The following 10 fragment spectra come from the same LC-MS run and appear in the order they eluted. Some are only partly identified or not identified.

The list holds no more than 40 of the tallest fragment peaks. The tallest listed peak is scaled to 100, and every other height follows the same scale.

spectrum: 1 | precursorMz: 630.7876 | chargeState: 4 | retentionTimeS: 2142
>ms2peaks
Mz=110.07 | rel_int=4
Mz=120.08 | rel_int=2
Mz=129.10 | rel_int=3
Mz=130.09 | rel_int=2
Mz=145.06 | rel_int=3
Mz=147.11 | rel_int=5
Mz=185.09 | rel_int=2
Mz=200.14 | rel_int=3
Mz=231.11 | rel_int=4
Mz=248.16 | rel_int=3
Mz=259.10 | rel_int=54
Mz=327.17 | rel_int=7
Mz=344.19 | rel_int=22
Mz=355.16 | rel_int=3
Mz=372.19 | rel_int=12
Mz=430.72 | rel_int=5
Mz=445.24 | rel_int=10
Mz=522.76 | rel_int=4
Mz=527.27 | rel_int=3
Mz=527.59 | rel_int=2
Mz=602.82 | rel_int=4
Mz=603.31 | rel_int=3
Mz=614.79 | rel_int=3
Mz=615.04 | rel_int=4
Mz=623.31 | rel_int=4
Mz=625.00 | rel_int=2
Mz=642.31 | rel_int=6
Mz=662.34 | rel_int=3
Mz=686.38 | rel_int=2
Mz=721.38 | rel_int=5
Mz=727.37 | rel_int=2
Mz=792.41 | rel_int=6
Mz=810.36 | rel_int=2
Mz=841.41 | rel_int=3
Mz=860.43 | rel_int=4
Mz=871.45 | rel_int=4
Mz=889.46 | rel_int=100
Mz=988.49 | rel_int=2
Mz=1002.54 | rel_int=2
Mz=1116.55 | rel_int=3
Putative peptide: AVGRLEAVSHTSDM[Oxidation]HCGYGDSPSK
Estimated confidence: 60%
Competing matches: other - 40%
Annotation: y1 (147.11) | y8 (810.36) | b13^2+ (662.34) | y1-18 (129.10) | y1-17 (130.09) | b10-18 (1002.54) | a3 (200.14) | Imm-H (110.07)
Likely interfering peptide: SGNIPAGTTVDTK/2 at m/z 630.83, with b2 (145.06) | y2 (248.16) | b3 (259.10) | b4 (372.19) | y7 (721.38) | y8 (792.41) | y9 (889.46)

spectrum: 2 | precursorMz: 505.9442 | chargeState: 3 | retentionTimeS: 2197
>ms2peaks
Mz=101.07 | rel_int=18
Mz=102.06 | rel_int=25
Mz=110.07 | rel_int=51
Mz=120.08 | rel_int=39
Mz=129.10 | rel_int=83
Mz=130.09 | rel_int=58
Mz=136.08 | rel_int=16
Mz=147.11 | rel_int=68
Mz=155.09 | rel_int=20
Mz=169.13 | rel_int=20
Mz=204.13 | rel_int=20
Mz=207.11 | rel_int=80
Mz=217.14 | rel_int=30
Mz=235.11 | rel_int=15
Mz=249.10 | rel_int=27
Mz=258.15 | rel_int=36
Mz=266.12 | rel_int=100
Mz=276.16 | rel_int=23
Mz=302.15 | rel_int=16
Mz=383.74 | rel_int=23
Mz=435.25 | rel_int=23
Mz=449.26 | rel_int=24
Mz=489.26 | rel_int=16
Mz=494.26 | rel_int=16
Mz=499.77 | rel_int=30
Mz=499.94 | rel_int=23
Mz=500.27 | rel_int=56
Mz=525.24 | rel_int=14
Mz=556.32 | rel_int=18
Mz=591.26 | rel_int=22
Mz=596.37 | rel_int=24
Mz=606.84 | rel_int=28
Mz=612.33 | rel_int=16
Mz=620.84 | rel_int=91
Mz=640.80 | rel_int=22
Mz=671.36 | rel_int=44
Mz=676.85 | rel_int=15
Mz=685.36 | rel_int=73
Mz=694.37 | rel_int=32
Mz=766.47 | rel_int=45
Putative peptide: QLSRLRDEIEEK
Estimated confidence: 90%
Competing matches: nothing close
Monoisotopic mass: 1514.8053 Da; Stretches of unproven order: Q1-D7
Annotation: y1 (147.11) | y2 (276.16) | b7^2+ (435.25) | b8^2+ (499.77) | b9^2+ (556.32) | b10^2+ (620.84) | b11^2+ (685.36) | y1-18 (129.10) | y1-17 (130.09) | y2-18 (258.15) | b10-17^2+ (612.33) | b11-17^2+ (676.85) | a1 (101.07) | precursor-18^3+ (499.94) | precursor-17^3+ (500.27) | Imm-E (102.06)

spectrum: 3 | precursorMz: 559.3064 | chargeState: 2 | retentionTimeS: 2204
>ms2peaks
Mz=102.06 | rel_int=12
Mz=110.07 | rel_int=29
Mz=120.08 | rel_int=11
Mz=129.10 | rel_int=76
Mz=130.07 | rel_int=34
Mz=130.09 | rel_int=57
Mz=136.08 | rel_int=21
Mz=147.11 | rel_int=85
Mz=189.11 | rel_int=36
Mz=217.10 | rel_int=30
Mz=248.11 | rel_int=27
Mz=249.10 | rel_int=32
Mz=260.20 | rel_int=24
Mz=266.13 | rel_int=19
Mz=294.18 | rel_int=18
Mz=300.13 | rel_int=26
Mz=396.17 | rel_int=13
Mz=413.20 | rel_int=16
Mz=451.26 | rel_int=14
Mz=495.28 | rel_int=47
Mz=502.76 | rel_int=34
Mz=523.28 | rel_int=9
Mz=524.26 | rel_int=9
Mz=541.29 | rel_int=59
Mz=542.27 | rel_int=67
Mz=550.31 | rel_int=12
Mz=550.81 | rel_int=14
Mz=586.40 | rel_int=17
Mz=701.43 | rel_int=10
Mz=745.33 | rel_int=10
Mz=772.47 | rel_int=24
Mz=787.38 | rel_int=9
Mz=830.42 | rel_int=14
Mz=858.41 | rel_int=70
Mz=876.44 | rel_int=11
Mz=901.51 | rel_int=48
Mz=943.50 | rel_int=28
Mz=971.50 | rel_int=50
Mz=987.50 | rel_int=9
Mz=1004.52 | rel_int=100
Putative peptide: ICEADRVAIK
Estimated confidence: 99%
Competing matches: nothing close
Monoisotopic mass: 1116.5961 Da; Protein match: Exportin-2 (Cse1l, Q9ERK4); Stretches of unproven order: R6-V7
Annotation: y1 (147.11) | y2 (260.20) | y5 (586.40) | y6 (701.43) | y7 (772.47) | y8 (901.51) | y8^2+ (451.26) | y9 (1004.52) | y9^2+ (502.76) | b2 (217.10) | b7 (787.38) | b8 (858.41) | b9 (971.50) | y1-18 (129.10) | y1-17 (130.09) | y9-17 (987.50) | a2 (189.11) | a8 (830.42) | a9 (943.50) | Imm-E (102.06)

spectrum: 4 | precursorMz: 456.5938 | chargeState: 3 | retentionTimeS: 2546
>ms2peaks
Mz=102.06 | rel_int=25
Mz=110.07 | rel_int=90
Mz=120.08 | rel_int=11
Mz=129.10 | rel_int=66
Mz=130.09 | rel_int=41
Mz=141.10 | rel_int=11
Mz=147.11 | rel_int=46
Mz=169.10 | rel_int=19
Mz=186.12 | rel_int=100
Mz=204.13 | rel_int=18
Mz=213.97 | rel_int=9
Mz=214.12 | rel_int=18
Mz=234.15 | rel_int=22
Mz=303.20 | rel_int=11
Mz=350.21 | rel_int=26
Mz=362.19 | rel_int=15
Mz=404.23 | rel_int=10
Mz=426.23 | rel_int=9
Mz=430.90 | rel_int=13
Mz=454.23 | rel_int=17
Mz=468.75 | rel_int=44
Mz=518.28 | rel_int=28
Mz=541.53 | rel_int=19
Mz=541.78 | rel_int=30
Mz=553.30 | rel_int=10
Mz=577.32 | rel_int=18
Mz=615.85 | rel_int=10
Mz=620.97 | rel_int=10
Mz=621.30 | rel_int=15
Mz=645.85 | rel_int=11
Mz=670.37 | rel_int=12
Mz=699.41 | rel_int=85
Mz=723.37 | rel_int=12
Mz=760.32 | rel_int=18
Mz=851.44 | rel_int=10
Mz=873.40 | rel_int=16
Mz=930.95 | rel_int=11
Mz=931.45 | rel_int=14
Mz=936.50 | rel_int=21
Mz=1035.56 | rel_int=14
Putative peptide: HATRIIDEVVSK
Estimated confidence: 99%
Competing matches: nothing close
Monoisotopic mass: 1366.7569 Da; Protein match: BAG family molecular chaperone regulator 2 (Bag2, Q91YN9); Stretches of unproven order: A2-D7
Annotation: y1 (147.11) | y2 (234.15) | y11^2+ (615.85) | b7^2+ (404.23) | b8 (936.50) | b8^2+ (468.75) | b9 (1035.56) | b9^2+ (518.28) | y1-18 (129.10) | y1-17 (130.09) | Imm-E (102.06) | Imm-H (110.07)

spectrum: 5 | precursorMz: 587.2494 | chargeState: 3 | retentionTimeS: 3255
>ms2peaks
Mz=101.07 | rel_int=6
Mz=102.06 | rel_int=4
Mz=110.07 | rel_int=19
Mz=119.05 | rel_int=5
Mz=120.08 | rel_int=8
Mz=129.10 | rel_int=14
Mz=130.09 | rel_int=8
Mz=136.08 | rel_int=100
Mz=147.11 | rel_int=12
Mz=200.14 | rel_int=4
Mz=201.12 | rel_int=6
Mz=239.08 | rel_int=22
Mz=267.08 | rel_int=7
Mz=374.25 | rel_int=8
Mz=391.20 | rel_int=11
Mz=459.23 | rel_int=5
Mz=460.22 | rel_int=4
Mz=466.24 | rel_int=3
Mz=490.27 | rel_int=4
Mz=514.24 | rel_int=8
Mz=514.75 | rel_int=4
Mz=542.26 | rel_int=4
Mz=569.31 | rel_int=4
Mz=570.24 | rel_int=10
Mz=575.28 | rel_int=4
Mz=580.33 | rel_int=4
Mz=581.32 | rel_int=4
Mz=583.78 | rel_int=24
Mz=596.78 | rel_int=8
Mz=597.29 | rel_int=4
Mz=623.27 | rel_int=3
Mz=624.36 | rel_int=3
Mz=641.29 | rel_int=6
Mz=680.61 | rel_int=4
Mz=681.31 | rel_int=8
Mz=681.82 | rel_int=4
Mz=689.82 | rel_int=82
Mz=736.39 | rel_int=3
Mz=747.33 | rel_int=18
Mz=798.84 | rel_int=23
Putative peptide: YCDPDSYHRRDFW
Estimated confidence: 90%
Competing matches: nothing close
Monoisotopic mass: 1758.7209 Da; Protein match: Splicing factor U2AF 65 kDa subunit (U2af2, P26369); Stretches of unproven order: S6-W13
Annotation: y8^2+ (583.78) | y9^2+ (641.29) | y10^2+ (689.82) | y11^2+ (747.33) | y12^2+ (798.84) | b2 (267.08) | y10-17^2+ (681.31) | a2 (239.08) | Imm-H (110.07) | Imm-F (120.08) | Imm-Y (136.08)

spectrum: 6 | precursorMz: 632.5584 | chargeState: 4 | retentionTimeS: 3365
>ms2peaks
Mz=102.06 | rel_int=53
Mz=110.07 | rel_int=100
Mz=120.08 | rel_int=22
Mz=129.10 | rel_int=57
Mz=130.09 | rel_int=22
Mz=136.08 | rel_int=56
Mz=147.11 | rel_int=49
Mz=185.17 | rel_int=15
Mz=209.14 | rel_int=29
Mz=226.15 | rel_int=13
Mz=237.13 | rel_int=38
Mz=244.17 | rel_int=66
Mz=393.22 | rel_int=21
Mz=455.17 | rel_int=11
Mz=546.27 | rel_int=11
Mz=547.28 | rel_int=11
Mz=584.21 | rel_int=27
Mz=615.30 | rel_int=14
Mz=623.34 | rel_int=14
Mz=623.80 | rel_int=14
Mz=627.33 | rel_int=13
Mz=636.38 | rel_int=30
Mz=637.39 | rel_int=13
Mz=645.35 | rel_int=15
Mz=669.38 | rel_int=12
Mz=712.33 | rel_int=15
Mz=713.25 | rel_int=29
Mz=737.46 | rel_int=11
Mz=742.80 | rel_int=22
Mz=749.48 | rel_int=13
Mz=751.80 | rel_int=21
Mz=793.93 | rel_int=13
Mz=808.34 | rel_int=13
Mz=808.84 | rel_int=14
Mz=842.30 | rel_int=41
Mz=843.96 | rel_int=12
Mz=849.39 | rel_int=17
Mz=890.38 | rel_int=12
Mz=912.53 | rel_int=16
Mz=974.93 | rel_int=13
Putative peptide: HVCDEEEVEGHHTIYIGVHVPK
Estimated confidence: 99%
Competing matches: nothing close
Monoisotopic mass: 2526.1962 Da; Protein match: Electrogenic sodium bicarbonate cotransporter 1 (Slc4a4, O88343); Stretches of unproven order: H1-V2, C3-D4, E9-T13, V18-V20
Annotation: y1 (147.11) | y2 (244.17) | y6 (636.38) | y7 (749.48) | y8 (912.53) | y14^2+ (793.93) | b2 (237.13) | b4 (455.17) | b5 (584.21) | b6 (713.25) | b7 (842.30) | b13^2+ (751.80) | b14^2+ (808.34) | b17^2+ (974.93) | y1-18 (129.10) | y1-17 (130.09) | y2-18 (226.15) | b13-18^2+ (742.80) | a2 (209.14) | int. GVHV (393.22) | Imm-E (102.06) | Imm-H (110.07) | Imm-Y (136.08) | b14^2+ 13C (808.84)

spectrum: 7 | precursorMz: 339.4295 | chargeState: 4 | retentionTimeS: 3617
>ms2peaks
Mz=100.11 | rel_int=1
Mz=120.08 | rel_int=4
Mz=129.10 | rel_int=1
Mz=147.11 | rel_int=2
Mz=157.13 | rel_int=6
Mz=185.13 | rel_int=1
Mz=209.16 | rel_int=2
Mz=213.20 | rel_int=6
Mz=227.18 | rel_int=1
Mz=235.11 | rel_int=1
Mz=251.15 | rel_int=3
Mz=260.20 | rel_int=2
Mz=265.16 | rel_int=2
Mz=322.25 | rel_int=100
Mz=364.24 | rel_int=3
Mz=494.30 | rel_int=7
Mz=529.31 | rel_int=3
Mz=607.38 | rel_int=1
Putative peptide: IHIPDCFPERK
Estimated confidence: 90%
Competing matches: nothing close
Monoisotopic mass: 1353.6863 Da; Protein match: BTB/POZ domain-containing protein KCTD8 (Kctd8, Q50H33); Stretches of unproven order: I1-H2, P4-F7, P8-R10
Annotation: y1 (147.11) | y4 (529.31) | y4^2+ (265.16) | b2 (251.15) | b3 (364.24) | y1-18 (129.10) | Imm-F (120.08)

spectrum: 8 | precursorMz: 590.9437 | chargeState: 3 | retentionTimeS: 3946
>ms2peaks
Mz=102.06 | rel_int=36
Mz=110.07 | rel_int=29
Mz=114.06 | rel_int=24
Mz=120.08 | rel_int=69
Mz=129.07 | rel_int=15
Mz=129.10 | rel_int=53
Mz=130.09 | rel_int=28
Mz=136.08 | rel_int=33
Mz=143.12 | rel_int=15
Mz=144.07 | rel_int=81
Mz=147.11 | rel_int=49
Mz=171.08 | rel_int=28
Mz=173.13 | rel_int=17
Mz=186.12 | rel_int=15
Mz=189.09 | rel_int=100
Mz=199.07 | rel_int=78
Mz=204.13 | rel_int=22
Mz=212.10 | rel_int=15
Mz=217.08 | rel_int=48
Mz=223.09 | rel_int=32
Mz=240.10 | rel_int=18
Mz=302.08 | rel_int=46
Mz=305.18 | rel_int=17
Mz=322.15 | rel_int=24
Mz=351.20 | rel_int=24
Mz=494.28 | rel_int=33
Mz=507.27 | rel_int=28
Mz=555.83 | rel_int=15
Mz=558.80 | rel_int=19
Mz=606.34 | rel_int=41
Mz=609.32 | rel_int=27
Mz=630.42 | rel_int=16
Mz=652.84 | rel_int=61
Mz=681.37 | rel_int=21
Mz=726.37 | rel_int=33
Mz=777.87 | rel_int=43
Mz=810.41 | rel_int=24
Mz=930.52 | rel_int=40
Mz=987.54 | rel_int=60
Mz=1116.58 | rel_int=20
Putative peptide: DTCFSTEGPNLVTRCK
Estimated confidence: 99%
Competing matches: nothing close
Monoisotopic mass: 1769.8077 Da; Protein match: Albumin (Alb, P07724); Stretches of unproven order: D1-T2, P9-L11, T13-C15
Annotation: y1 (147.11) | y4 (507.27) | y5 (606.34) | y8 (930.52) | y9 (987.54) | y9^2+ (494.28) | y10 (1116.58) | y10^2+ (558.80) | y11^2+ (609.32) | y12^2+ (652.84) | y13^2+ (726.37) | y14^2+ (777.87) | b2 (217.08) | y1-18 (129.10) | y1-17 (130.09) | b2-18 (199.07) | b3-18 (302.08) | a2 (189.09) | int. PN (212.10) | Imm-E (102.06) | Imm-F (120.08)

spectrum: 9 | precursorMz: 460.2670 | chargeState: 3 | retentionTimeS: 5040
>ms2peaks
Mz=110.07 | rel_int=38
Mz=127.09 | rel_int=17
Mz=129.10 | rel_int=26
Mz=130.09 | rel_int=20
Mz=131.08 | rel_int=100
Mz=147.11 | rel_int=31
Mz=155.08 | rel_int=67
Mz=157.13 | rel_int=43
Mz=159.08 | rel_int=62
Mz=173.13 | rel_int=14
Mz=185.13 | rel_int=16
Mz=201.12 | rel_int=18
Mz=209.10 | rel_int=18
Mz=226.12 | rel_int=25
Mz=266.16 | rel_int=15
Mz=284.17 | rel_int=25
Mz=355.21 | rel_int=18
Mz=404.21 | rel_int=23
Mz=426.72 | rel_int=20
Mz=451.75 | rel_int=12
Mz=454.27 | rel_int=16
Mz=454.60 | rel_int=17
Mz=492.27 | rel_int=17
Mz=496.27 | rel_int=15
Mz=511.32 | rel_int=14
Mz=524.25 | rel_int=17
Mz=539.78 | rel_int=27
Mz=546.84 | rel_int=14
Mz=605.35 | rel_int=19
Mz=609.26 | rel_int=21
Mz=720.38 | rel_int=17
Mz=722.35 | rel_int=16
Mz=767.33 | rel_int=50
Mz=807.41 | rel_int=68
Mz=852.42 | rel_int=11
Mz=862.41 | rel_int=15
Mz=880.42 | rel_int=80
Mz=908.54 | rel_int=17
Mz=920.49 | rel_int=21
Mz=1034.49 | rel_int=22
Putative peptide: QSAALCLLRLYK
Estimated confidence: 90%
Competing matches: nothing close
Monoisotopic mass: 1377.7802 Da; Protein match: AP-2 complex subunit alpha-1 (Ap2a1, P17426); Stretches of unproven order: Q1-A3, C6-Y11
Annotation: y1 (147.11) | y7 (908.54) | y8^2+ (511.32) | y9^2+ (546.84) | y1-18 (129.10) | y1-17 (130.09) | precursor-18^3+ (454.27) | precursor-17^3+ (454.60)

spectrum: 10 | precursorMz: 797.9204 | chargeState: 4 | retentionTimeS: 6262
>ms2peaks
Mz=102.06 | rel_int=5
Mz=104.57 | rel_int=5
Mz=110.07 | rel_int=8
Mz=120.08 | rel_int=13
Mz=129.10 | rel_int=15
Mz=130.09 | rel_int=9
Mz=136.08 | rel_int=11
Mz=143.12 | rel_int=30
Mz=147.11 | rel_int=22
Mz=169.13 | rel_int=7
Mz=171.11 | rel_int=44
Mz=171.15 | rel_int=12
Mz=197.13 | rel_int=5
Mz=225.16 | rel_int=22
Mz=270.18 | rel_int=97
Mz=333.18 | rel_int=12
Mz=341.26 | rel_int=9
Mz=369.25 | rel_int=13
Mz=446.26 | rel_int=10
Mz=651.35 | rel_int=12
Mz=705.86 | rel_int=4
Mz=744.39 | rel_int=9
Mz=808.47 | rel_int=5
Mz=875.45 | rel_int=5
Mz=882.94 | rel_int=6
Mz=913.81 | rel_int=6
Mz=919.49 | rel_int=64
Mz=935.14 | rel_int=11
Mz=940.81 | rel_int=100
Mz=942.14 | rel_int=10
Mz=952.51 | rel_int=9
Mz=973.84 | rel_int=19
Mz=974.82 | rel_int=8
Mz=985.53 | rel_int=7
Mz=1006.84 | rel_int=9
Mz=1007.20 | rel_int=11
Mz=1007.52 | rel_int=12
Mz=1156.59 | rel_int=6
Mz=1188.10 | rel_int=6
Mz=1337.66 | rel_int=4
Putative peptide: GLVVPVIRNVETM[Oxidation]NYADIERTINELGEK
Estimated confidence: 90%
Competing matches: nothing close
Monoisotopic mass: 3187.6547 Da; Protein match: Dihydrolipoyllysine-residue succinyltransferase component of 2-oxoglutarate dehydrogenase complex, mitochondrial (Dlst, Q9D2G2); Stretches of unproven order: G1-L2, P5-M13, N14-Y15, A16-D17, I18-E24, G26-E27
Annotation: y1 (147.11) | y3 (333.18) | y4 (446.26) | y11^2+ (651.35) | y13^2+ (744.39) | y15^2+ (882.94) | y24^3+ (940.81) | y25^3+ (973.84) | b2 (171.11) | b3 (270.18) | b4 (369.25) | y1-18 (129.10) | y1-17 (130.09) | a2 (143.12) | a4 (341.26) | int. VP-28 (169.13) | int. VP (197.13) | Imm-E (102.06) | Imm-Y (136.08)

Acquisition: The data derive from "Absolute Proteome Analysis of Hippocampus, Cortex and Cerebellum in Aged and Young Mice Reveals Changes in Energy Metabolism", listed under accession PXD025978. organism=Mus musculus. Experimental condition: strain: C57BL/10J; extract: SDS lysate, MED FASP LysC and trypsin digest. Digestion enzyme: trypsin. Note that the data were acquired on Q Exactive HF with HCD fragmentation.